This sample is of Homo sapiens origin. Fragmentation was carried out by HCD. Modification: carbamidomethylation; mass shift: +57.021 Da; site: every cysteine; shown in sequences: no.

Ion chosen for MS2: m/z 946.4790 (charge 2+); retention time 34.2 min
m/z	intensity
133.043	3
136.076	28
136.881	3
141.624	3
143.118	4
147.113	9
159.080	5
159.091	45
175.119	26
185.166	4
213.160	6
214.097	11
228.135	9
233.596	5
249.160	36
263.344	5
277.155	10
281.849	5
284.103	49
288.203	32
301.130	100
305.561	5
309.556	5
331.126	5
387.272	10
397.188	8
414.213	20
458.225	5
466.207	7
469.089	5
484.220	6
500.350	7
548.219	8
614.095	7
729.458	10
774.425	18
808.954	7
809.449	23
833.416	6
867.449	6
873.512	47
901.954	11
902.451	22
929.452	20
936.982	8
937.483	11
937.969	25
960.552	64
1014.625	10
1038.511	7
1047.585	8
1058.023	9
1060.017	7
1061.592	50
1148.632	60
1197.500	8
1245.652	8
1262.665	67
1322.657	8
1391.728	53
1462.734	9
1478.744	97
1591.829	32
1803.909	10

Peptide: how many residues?
17 amino acid residues.

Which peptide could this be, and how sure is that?
WNLSENSTSGSTQLVLR (prob. 99%)

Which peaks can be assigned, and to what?
mz,ion
301.130,b2
1478.744,y14
1262.665,y12
960.552,y9
1148.632,y11
1391.728,y13
1061.592,y10
284.103,b2-NH3
873.512,y8
159.091,imm W
1591.829,y15
288.203,y2
175.119,y1
937.969,parent-NH3++
414.213,b3
937.483,parent-H2O++
729.458,y6
387.272,y3
228.135,internal-NL
1245.652,y12-NH3
397.188,b3-NH3
500.350,y4
484.220,b4-NH3
213.160,internal-LV
331.126,internal-SEN
185.166,internal-LV-CO

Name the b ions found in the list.
b2 and b3.